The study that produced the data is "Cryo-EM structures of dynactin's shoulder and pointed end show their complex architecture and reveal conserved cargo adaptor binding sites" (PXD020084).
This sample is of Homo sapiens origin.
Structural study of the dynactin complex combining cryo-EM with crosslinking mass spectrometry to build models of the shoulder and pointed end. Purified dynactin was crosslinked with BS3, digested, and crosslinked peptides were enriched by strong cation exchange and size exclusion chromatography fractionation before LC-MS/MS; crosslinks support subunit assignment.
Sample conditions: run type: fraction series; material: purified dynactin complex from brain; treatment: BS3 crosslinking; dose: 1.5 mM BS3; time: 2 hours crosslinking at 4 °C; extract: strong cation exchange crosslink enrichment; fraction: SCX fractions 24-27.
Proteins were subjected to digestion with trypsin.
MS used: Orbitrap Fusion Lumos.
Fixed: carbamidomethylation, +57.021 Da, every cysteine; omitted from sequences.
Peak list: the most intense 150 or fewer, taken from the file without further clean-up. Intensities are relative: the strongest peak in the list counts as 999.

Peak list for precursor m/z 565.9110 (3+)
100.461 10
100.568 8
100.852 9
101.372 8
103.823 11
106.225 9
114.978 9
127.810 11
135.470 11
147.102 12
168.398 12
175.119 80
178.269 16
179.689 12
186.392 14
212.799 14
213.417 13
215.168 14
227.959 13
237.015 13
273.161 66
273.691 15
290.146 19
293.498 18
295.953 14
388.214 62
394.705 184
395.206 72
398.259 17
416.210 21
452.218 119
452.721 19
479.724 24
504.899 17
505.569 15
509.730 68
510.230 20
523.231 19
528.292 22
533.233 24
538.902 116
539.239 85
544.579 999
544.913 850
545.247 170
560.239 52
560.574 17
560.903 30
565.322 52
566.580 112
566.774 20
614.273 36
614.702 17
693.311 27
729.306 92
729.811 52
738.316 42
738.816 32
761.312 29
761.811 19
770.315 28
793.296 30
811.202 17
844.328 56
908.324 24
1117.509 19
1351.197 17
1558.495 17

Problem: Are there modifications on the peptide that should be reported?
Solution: Yes. Modification list: oxidation on M4.

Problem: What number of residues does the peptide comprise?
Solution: Residues: 13.

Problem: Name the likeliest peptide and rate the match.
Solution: RCVM(+15.99)DDDNEVRDR
ID confidence: 99%

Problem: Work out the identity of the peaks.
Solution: 544.579: prec-CH4SO^3, 544.913: prec-CH4SO^3+i, 394.705: y6^2, 545.247: prec-CH4SO^3+2i, 452.218: y7^2, 175.119: y1, 395.206: y6^2+i, 509.730: y8^2, 273.161: y4^2, 388.214: a3, 844.328: b7-CH4SO, 560.239: prec-NH3^3, 738.316: y12-CH4SO^2, 614.273: b5-CH4SO, 738.816: y12-CH4SO^2+i, 793.296: b6, 761.312: b12^2, 770.315: y12^2, 908.324: b7, 528.292: y4-NH3, 416.210: b3, 510.230: y8^2+i, 290.146: y2, 761.811: b12^2+i, 452.721: y7^2+i, 560.574: prec-NH3^3+i

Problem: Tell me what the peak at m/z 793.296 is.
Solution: m/z 793.296 is identified as b6, representing the first 6 residues (RCVMDD), charge 1+.

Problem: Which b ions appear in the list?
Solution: b3, b6, b7 and b12.

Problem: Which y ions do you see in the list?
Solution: y1, y2, y4, y6, y7, y8 and y12.